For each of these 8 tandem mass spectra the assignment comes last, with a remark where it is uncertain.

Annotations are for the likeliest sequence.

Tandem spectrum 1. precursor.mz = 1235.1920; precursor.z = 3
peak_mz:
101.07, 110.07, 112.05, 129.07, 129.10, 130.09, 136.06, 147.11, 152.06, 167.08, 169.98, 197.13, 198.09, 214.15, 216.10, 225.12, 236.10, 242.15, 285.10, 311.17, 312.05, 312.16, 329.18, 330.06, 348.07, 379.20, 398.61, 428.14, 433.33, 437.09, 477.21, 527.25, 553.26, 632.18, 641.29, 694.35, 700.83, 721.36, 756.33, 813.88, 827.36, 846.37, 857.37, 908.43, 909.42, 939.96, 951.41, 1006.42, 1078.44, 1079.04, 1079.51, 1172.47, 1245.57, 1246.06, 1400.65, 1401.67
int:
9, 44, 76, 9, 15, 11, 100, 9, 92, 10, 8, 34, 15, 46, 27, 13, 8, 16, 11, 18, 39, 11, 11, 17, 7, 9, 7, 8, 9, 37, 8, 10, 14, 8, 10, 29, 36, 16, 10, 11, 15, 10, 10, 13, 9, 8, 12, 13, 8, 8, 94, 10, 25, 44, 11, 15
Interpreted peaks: a1+ = 101.07; imm(H) = 110.07; y1-H2O+ = 129.10; y1-NH3+ = 130.09; y1+ = 147.11; a2+ = 214.15; b2-NH3+ = 225.12; b2+ = 242.15; b3-H2O+ = 311.17; b3-NH3+ = 312.16; b3+ = 329.18; y3+ = 379.20; b5-NH3+ = 527.25; y5+ = 553.26; b6-H2O+ = 641.29; y14++ = 700.83; y7+ = 721.36; b7-NH3+ = 756.33; y16++ = 813.88; b8-NH3+ = 827.36; y17++ = 857.37; y19++ = 951.41; y11+ = 1079.51; y25++ = 1245.57; y14+ = 1400.65
Potential peptides:
1. QLSQSDNAGGSS[Phospho]PPGSSYSTSPEPSHPSSSPASSTMK via the M+2 peak (55%)
2. QLSQSDNAGGS[Phospho]SPPGSSYSTSPEPSHPSSSPASSTMK via the M+2 peak (10%)
3. QLSQSDNAGGSSPPGSSYSTS[Phospho]PEPSHPSSSPASSTMK via the M+2 peak (10%)
The doubt is over which residue is modified.

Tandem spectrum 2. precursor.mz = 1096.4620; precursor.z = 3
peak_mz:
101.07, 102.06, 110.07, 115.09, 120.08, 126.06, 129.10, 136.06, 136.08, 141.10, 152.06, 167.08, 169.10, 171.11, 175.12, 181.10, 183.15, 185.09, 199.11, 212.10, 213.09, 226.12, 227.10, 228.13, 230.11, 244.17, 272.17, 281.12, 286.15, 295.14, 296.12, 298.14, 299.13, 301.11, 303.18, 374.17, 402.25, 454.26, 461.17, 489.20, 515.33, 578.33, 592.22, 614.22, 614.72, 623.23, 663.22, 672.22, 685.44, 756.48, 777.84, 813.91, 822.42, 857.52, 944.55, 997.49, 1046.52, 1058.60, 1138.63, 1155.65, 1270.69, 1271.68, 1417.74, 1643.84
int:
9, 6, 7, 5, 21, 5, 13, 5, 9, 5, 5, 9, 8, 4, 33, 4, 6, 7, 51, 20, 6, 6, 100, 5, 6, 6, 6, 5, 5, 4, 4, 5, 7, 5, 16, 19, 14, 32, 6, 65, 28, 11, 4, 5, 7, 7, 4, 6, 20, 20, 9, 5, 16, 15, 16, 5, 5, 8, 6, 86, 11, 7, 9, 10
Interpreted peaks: a1+ = 101.07; imm(E) = 102.06; imm(F) = 120.08; int(GI) = 171.11; y1+ = 175.12; int(PE-CO) = 199.11; b2-H2O+ = 212.10; b2-NH3+ = 213.09; int(PE) = 227.10; int(VQ) = 228.13; b2+ = 230.11; y2-NH3+ = 286.15; int(PNS) = 299.13; y2+ = 303.18; int(PEF) = 374.17; y3+ = 402.25; b4-NH3+ = 461.17; int(PEFD) = 489.20; y4+ = 515.33; y11++ = 578.33; y6+ = 685.44; y7+ = 756.48; y15-NH3++ = 813.91; y15++ = 822.42; y8+ = 857.52; y9+ = 944.55; y10+ = 1058.60; y11-NH3+ = 1138.63; y11+ = 1155.65; y13+ = 1417.74; y15+ = 1643.84
Potential peptides:
1. QTTM[Oxidation]MS[Phospho]NAS[Phospho]DDTAIPEFDPNSTAGILVQR via the M+1 peak (45%)
2. QTTM[Oxidation]MS[Phospho]NASDDT[Phospho]AIPEFDPNSTAGILVQR via the M+1 peak (25%)
3. QTTM[Oxidation]MSNAS[Phospho]DDT[Phospho]AIPEFDPNSTAGILVQR via the M+1 peak (15%)
4. QTTMM[Oxidation]S[Phospho]NAS[Phospho]DDTAIPEFDPNSTAGILVQR via the M+1 peak (5%)
The doubt is over which residue is modified.

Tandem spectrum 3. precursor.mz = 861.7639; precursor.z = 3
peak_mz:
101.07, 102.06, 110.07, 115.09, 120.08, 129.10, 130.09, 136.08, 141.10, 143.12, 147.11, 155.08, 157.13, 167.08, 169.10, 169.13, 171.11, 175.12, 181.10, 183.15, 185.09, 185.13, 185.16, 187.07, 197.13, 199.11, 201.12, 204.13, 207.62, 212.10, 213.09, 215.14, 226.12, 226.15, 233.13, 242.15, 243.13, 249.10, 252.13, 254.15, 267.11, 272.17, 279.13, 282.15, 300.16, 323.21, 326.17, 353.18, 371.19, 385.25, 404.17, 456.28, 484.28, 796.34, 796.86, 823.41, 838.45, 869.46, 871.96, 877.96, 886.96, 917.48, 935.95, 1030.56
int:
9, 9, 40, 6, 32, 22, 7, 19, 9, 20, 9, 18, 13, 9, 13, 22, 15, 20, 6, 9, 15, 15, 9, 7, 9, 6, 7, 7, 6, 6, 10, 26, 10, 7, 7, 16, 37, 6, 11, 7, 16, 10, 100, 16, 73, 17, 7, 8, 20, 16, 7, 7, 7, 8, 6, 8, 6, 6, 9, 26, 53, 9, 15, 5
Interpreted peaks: imm(E) = 102.06; y1-H2O+ = 129.10; y1-NH3+ = 130.09; y1+ = 147.11; y2+ = 204.13; a2+ = 215.14; int(GIA) = 242.15; b2+ = 243.13; b3-H2O+ = 282.15; b3+ = 300.16; int(IDP) = 326.17; int(EGIA) = 371.19; a5+ = 456.28; b5+ = 484.28; y19-H3PO4++ = 886.96; y10-H3PO4+ = 917.48; y19++ = 935.95; y11-H3PO4+ = 1030.56
Potential peptides:
1. IEGIAIDPPSSSSSLLS[Phospho]SSRLGSGGK via the M+1 peak (30%)
2. IEGIAIDPPSSSSSLLSSS[Phospho]RLGSGGK via the M+1 peak (20%)
3. IEGIAIDPPSSSSSLLSSSRLGS[Phospho]GGK via the M+1 peak (20%)
4. IEGIAIDPPSSSSSLLSS[Phospho]SRLGSGGK via the M+1 peak (20%)
The doubt is over which residue is modified.

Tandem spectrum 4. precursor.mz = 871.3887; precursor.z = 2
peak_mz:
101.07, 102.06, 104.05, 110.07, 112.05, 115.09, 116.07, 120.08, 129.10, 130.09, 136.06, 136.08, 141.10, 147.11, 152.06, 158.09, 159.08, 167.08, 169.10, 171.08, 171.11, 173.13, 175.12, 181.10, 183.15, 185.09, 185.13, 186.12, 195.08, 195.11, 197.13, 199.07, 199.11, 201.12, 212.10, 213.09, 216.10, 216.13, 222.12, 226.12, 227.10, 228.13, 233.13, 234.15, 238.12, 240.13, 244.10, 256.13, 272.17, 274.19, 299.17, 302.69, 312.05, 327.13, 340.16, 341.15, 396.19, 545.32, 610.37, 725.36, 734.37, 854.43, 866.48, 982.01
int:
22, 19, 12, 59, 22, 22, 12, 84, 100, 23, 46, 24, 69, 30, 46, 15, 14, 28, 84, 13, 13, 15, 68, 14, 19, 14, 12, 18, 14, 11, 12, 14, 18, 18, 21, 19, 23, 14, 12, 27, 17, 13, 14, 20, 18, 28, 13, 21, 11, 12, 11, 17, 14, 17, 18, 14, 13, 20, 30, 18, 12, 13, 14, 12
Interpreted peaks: imm(E) = 102.06; imm(H) = 110.07; imm(F) = 120.08; y1-H2O+ = 129.10; y1-NH3+ = 130.09; a2+ = 141.10; y1+ = 147.11; b2+ = 169.10; y2-H2O+ = 216.13; b3-H2O+ = 222.12; y2+ = 234.15; int(PAS-H2O) = 238.12; b3+ = 240.13; int(PAS) = 256.13; b5-H2O+ = 396.19; y7-H3PO4+ = 725.36
Potential peptides:
1. APASSENIFGHLS[Phospho]DSK via the M+2 peak (50%)

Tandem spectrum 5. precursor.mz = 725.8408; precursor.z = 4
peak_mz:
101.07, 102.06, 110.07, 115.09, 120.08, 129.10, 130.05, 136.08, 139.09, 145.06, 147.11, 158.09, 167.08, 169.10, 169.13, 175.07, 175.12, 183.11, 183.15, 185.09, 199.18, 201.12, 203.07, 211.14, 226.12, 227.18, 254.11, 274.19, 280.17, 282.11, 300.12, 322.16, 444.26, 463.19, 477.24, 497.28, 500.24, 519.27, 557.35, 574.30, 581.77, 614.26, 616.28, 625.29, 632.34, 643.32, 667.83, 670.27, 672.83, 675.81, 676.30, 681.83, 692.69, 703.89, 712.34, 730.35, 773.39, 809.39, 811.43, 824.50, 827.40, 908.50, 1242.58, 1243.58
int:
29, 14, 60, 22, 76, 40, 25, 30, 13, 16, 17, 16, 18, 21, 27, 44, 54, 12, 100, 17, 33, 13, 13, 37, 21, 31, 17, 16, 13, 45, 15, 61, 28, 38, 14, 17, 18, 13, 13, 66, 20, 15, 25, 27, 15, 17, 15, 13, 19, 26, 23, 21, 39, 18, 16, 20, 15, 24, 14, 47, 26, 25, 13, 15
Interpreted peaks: imm(Q) = 101.07; imm(H) = 110.07; imm(Y) = 136.08; y1-NH3+ = 158.09; a2+ = 175.07; y1+ = 175.12; b2+ = 203.07; b3-H2O+ = 282.11; b3+ = 300.12; y6-H3PO4++ = 322.16; y8++ = 463.19; y4+ = 477.24; int(PNGHL) = 519.27; y5+ = 574.30; y6-H3PO4+ = 643.32; y7-H3PO4+ = 730.35; y8-H3PO4+ = 827.40
Potential peptides:
1. DSPIPNGHLGAQSHYSLVTPSS[Phospho]PSQSR via the M+1 peak (90%)
Modified residues: phosphorylation on S22

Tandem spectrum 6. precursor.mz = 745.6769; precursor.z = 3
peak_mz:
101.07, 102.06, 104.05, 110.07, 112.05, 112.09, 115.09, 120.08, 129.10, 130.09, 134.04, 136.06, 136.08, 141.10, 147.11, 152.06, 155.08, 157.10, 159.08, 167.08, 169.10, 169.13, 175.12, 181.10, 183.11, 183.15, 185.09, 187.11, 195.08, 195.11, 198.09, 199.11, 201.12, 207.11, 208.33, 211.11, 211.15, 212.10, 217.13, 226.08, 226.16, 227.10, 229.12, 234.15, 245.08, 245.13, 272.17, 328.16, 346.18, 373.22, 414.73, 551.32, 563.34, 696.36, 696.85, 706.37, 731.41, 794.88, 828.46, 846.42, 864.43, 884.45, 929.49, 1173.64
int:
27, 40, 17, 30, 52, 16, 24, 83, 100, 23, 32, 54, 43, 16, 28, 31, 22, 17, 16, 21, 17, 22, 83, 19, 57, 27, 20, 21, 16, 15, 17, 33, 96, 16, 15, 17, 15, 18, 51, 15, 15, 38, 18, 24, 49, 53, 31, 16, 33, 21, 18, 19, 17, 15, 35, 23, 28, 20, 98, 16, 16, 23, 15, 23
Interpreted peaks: imm(Q) = 101.07; imm(R-NH3) = 112.09; imm(F) = 120.08; y1+ = 175.12; y3+ = 373.22; y8++ = 414.73; y7+ = 731.41; y8+ = 828.46; y9+ = 929.49; y11+ = 1173.64
Potential peptides:
1. S[Phospho]RPSSVQS[Phospho]APFTPGSLTPTR via the M+2 peak (20%)
2. SRPSS[Phospho]VQS[Phospho]APFTPGSLTPTR via the M+2 peak (15%)
3. SRPS[Phospho]SVQS[Phospho]APFTPGSLTPTR via the M+2 peak (10%)
4. S[Phospho]RPSS[Phospho]VQSAPFTPGSLTPTR via the M+2 peak (10%)
The doubt is over which residue is modified.

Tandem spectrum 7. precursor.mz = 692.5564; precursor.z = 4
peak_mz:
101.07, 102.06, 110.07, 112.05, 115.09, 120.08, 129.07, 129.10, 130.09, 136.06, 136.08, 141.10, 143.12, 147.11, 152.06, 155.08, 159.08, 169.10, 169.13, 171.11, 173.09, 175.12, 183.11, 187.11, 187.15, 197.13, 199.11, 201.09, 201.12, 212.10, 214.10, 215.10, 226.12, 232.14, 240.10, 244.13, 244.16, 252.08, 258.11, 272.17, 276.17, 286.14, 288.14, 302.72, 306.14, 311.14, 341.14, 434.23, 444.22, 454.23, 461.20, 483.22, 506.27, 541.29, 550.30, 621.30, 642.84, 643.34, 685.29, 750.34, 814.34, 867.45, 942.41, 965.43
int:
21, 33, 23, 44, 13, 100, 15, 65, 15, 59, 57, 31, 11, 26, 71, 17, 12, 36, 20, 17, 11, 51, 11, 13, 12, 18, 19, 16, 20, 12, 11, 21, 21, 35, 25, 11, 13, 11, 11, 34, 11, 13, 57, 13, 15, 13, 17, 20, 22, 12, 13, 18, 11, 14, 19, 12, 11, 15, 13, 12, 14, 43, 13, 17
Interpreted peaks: imm(Q) = 101.07; imm(E) = 102.06; imm(F) = 120.08; imm(Y) = 136.08; y1+ = 175.12; a2+ = 187.11; y3++ = 212.10; b2+ = 215.10; int(AAT-H2O) = 226.12; int(AAT) = 244.13; int(DAA) = 258.11; y2+ = 276.17; b3+ = 286.14; y4-CH4SO+ = 506.27; y5-CH4SO+ = 621.30; y5+ = 685.29; y6-CH4SO+ = 750.34; y6+ = 814.34; y7+ = 942.41
Potential peptides:
1. VDAATLPAY[Phospho]EAGSVAEAQQEDFM[Oxidation]TR via the M+1 peak (40%)
2. VDAAT[Phospho]LPAYEAGSVAEAQQEDFM[Oxidation]TR via the M+1 peak (25%)
3. VDAATLPAYEAGS[Phospho]VAEAQQEDFM[Oxidation]TR via the M+1 peak (10%)
The doubt is over which residue is modified.

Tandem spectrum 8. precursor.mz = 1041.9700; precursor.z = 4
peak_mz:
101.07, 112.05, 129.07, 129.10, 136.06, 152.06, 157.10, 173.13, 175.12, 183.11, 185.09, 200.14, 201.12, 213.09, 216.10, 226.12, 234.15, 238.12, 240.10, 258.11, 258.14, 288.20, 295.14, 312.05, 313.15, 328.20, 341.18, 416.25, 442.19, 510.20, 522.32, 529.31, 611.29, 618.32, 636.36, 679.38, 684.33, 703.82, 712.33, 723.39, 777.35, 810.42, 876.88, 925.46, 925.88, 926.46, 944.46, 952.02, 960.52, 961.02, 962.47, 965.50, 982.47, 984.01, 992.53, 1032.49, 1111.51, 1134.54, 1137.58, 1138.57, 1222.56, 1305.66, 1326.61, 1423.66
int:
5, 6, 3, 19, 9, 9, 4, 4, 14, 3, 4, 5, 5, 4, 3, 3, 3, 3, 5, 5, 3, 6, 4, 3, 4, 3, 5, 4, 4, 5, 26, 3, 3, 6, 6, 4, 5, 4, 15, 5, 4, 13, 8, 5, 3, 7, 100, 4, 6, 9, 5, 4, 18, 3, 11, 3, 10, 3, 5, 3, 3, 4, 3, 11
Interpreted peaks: imm(Q) = 101.07; y1+ = 175.12; b2-NH3+ = 183.11; b2+ = 200.14; y2+ = 288.20; int(PSQ-H2O) = 295.14; int(PSQ) = 313.15; b3+ = 328.20; int(PDK) = 341.18; y4+ = 522.32; y11-H2O++ = 611.29; y5+ = 636.36; b7-H3PO4+ = 684.33; y13-NH3++ = 703.82; y13++ = 712.33; y6+ = 723.39; y7+ = 810.42; y8+ = 925.46; y8+ iso1 = 926.46; b10-H3PO4+ = 965.50; y9+ = 982.47; y10+ = 1111.51; b11+ = 1134.54; b12-H3PO4+ = 1137.58; y11-NH3+ = 1222.56; y12+ = 1326.61; y13+ = 1423.66
Potential peptides:
1. AKQGTES[Phospho]PALATSST[Phospho]PDKPASLAAGNEPSQEGDSSNPHIR via the M+1 peak (30%)
2. AKQGTES[Phospho]PALATSSTPDKPAS[Phospho]LAAGNEPSQEGDSSNPHIR via the M+1 peak (15%)
3. AKQGTES[Phospho]PALATSS[Phospho]TPDKPASLAAGNEPSQEGDSSNPHIR via the M+1 peak (15%)
4. AKQGTES[Phospho]PALATS[Phospho]STPDKPASLAAGNEPSQEGDSSNPHIR via the M+1 peak (10%)
The doubt is over which residue is modified.

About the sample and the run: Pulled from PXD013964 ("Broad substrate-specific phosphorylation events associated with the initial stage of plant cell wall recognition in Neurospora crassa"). Sample organism: Neurospora crassa. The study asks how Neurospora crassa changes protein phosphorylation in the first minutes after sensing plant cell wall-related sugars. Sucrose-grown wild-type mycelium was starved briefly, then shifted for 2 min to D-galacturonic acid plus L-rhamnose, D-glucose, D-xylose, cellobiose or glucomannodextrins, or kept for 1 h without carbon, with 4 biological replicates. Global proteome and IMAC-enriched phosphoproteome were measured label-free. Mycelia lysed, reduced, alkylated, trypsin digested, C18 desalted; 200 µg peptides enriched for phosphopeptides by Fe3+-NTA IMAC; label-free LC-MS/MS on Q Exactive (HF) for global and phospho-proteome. Digestion protease: trypsin.